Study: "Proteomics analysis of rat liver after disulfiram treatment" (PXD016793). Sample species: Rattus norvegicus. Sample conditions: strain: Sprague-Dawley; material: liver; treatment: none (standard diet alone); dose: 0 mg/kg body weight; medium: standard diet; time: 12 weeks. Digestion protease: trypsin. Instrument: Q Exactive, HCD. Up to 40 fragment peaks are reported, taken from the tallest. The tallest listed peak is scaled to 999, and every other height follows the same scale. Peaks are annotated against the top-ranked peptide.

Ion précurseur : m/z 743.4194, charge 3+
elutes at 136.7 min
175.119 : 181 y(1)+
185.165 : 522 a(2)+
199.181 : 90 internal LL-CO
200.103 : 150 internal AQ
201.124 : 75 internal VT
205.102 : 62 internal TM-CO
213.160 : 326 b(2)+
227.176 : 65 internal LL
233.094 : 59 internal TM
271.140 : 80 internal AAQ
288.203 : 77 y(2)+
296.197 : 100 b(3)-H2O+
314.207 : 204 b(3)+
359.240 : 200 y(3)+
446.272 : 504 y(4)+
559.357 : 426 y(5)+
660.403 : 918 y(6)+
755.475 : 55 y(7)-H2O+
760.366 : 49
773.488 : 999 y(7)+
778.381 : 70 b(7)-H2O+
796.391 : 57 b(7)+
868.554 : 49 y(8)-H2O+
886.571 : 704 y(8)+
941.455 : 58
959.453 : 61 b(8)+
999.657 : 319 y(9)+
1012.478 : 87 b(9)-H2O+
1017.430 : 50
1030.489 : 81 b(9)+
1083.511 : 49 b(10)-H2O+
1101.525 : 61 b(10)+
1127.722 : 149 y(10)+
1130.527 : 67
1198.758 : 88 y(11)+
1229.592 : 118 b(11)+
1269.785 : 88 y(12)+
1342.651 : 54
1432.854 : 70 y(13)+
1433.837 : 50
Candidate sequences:
#1 LVTMSTYYAAQLLLTLSALR [99%]
PTMs: none; Monoisotopic mass: 2227.2286 Da; Mass error: +3.5 ppm; Source protein: Lysoplasmalogenase TMEM86B (Tmem86b, B0BNF0); Organism: Rattus norvegicus; Precursor neutral mass: 2227.236 Da; Residues the ladder does not order: L1-V2, M4-Y7